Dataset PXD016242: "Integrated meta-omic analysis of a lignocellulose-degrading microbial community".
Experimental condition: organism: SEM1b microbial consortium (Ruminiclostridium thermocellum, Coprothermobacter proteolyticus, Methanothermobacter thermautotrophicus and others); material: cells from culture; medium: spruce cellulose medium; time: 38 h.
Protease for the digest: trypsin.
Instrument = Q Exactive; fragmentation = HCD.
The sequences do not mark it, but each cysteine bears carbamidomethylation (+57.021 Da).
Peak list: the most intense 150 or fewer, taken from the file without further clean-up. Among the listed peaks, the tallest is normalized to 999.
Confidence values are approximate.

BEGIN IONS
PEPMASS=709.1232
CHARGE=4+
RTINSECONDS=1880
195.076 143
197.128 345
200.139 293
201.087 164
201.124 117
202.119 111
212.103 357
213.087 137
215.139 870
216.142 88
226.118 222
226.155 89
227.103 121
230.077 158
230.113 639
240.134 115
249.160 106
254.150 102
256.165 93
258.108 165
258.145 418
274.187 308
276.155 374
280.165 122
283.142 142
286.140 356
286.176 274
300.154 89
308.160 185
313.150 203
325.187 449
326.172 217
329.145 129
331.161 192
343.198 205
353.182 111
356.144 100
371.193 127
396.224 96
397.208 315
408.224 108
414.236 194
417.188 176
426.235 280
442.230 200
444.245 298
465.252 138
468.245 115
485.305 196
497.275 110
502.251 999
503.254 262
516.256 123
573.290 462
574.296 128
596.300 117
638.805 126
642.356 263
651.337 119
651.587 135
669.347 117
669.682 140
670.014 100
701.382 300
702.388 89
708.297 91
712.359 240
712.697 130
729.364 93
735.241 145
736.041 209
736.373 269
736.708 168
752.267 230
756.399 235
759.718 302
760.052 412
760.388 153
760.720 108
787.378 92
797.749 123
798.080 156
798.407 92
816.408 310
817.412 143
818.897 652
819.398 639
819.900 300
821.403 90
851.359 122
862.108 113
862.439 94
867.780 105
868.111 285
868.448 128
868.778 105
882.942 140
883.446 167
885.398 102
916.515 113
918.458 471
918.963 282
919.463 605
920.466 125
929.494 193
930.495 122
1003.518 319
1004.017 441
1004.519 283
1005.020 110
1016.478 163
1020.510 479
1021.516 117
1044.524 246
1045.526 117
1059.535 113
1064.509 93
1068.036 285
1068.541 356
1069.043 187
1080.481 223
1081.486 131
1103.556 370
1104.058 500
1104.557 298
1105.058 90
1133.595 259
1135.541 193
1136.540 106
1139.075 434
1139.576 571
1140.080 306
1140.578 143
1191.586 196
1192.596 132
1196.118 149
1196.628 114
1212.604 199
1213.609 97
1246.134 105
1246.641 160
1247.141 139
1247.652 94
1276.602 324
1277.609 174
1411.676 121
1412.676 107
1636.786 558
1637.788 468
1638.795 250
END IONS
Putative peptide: ITQTLAAEGLAKPQGYFDIDKAPEEK
Confidence in the match: very strong
Other possibilities: n/a
PTMs: none
Formula: C127H201N31O42
Precursor mass error: +3.2 ppm
Matched intensity: 71%
Cleavages seen: 19 of 25
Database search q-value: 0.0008
Taxon: Coprothermobacter proteolyticus
Matched peaks:
b2-18: 197.128
internal-AK: 200.139
internal-AE: 201.087
internal-TQ-28: 202.119
internal-TQ-18: 212.103
b2: 215.139
b2 M+1: 216.142
internal-PQ: 226.118
internal-KP: 226.155
internal-PE: 227.103
internal-TQ: 230.113
internal-LAA: 256.165
internal-AEG: 258.108
y2-18: 258.145
y2: 276.155
internal-PQG: 283.142
internal-TLA: 286.176
internal-EGL: 300.154
internal-TQT-18: 313.150
b3-18: 325.187
b3-17: 326.172
internal-AAEG: 329.145
internal-TQT: 331.161
b3: 343.198
internal-PEE: 356.144
internal-AEGL: 371.193
internal-QTLA: 414.236
b4-18: 426.235
b4: 444.245
y8^2: 465.252
y4: 502.251
y4 M+1: 503.254
y5: 573.290
y5 M+1: 574.296
y10^2: 596.300
y18^3: 669.347
y18^3 M+1: 669.682
y18^3 M+2: 670.014
y6: 701.382
y6 M+1: 702.388
internal-PQGYFD: 708.297
y19^3: 712.359
y19^3 M+1: 712.697
y20^3: 736.041
y20^3 M+1: 736.373
y20^3 M+2: 736.708
y21^3: 759.718
y21^3 M+1: 760.052
y21^3 M+2: 760.388
y21^3 M+3: 760.720
y7: 816.408
y7 M+1: 817.412
y14^2: 818.897
y14^2 M+1: 819.398
y14^2 M+2: 819.900
y15^2: 882.942
y15^2 M+1: 883.446
y16^2: 918.458
y16^2 M+1: 918.963
y16^2 M+2: 919.463
y8: 929.494
y8 M+1: 930.495
y18^2: 1003.518
y18^2 M+1: 1004.017
y18^2 M+2: 1004.519
y18^2 M+3: 1005.020
y9: 1044.524
y9 M+1: 1045.526
y19^2: 1068.036
y19^2 M+1: 1068.541
y19^2 M+2: 1069.043
y20^2: 1103.556
y20^2 M+1: 1104.058
y20^2 M+2: 1104.557
y20^2 M+3: 1105.058
y21^2: 1139.075
y21^2 M+1: 1139.576
y21^2 M+2: 1140.080
y21^2 M+3: 1140.578
y10: 1191.586
y10 M+1: 1192.596
y23^2: 1246.134
y23^2 M+1: 1246.641
y23^2 M+2: 1247.141
y23^2 M+3: 1247.652
y12: 1411.676
y12 M+1: 1412.676
y14: 1636.786
y14 M+1: 1637.788
y14 M+2: 1638.795